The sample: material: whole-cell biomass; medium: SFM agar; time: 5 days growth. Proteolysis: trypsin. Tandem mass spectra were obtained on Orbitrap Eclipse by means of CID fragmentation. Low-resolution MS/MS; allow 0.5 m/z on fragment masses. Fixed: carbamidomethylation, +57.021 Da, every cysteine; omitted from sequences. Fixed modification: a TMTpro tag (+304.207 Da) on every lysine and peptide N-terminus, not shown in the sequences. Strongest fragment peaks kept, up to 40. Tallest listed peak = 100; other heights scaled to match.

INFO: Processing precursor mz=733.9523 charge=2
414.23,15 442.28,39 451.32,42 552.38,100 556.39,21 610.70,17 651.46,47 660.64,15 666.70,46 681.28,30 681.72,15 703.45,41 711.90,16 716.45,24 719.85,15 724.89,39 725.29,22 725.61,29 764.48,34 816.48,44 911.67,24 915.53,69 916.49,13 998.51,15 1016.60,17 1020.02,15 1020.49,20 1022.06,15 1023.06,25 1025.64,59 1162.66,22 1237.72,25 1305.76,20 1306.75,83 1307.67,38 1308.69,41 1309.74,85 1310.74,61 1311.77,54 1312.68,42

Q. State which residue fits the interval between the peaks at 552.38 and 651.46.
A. The interval measures 99.08 and matches valine (V), residue mass 99.07.

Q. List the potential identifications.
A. HNFLVTK (confident)

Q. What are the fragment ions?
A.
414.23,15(a1) 442.28,39(b1) 451.32,42(y1) 552.38,100(y2) 556.39,21(b2) 610.70,17(none) 651.46,47(y3) 660.64,15(none) 666.70,46(none) 681.28,30(none) 681.72,15(none) 703.45,41(b3) 711.90,16(none) 716.45,24(none) 719.85,15(none) 724.89,39(precursor-H2O^2) 725.29,22(none) 725.61,29(none) 764.48,34(y4) 816.48,44(b4) 911.67,24(y5) 915.53,69(b5) 916.49,13(b5 13C) 998.51,15(b6-H2O) 1016.60,17(b6) 1020.02,15(none) 1020.49,20(none) 1022.06,15(none) 1023.06,25(none) 1025.64,59(y6) 1162.66,22(none) 1237.72,25(none) 1305.76,20(none) 1306.75,83(none) 1307.67,38(none) 1308.69,41(none) 1309.74,85(none) 1310.74,61(none) 1311.77,54(none) 1312.68,42(none)

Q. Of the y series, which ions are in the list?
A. y1, y2, y3, y4, y5 and y6.